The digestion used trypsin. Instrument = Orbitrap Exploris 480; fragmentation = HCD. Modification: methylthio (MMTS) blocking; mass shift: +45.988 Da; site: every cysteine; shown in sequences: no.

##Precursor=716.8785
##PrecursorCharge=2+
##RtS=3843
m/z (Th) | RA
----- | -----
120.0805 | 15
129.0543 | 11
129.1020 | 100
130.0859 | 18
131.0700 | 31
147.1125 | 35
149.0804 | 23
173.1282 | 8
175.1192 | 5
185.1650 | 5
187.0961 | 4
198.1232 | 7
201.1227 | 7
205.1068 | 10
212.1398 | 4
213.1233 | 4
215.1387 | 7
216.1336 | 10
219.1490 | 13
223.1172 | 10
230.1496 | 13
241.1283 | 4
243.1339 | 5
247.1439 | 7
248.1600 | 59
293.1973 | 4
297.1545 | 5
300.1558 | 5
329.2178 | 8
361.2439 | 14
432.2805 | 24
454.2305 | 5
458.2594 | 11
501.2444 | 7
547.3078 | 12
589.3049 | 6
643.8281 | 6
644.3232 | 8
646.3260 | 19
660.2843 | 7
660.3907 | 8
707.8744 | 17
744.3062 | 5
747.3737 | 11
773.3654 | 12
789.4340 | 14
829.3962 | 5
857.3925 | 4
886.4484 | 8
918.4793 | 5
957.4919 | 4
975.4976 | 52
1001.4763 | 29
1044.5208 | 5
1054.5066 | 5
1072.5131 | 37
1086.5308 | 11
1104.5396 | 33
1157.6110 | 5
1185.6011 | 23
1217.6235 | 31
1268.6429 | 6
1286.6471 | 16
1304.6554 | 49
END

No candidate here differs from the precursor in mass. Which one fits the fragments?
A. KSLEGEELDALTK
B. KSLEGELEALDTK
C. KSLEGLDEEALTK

KSLEGEELDALTK, labeled A.

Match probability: 99%
Annotated peaks: 129.1020 y1-H2O+, 248.1600 y2+, 975.4976 y9+, 1304.6554 y12+, 1072.5131 b10+, 147.1125 y1+, 1104.5396 y10+, 1217.6235 y11+, 1001.4763 b9+, 432.2805 y4+, 1185.6011 b11+, 130.0859 y1-NH3+, 707.8744 precursor-H2O++, 1286.6471 b12+, 789.4340 y7+, 361.2439 y3+, 230.1496 y2-H2O+, 773.3654 b7+, 547.3078 y5+, 458.2594 b4+, 1086.5308 y10-H2O+, 216.1336 b2+, 886.4484 b8+, 644.3232 b6+, 660.3907 y6+, 173.1282 internal SL-CO, 329.2178 b3+, 501.2444 b9++, 198.1232 b2-H2O+, 215.1387 internal LT, 201.1227 internal SL, 643.8281 b12++, 1268.6429 b12-H2O+, 918.4793 y8+, 243.1339 internal LE, 300.1558 internal LEG, 1054.5066 b10-H2O+, 1044.5208 a10+, 957.4919 y9-H2O+